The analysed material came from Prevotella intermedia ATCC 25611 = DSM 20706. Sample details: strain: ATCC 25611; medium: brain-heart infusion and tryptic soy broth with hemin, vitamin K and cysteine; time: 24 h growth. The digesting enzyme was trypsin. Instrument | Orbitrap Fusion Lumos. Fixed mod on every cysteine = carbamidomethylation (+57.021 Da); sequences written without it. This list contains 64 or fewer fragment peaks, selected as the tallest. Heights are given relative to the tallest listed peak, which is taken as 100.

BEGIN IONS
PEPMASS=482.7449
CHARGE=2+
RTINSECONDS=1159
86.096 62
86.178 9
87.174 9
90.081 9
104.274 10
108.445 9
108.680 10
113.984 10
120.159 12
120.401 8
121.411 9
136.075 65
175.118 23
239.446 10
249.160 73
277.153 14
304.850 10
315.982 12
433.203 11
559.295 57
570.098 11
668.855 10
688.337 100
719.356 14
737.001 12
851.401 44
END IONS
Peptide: IYEGQQAR
Conf.: 99%
Modified residues: none; Monoisotopic mass: 963.4774 Da; Error: -2.2 ppm; Share of listed intensity explained: 70%; Cleavages seen: 4 of 7; Observed mass: 963.475 Da; Order not shown by the fragments: G4-A7
Peaks accounted for:
688.337,y6
249.160,a2
136.075,immonium Y
86.096,immonium L/I
559.295,y5
851.401,y7
175.118,y1
277.153,b2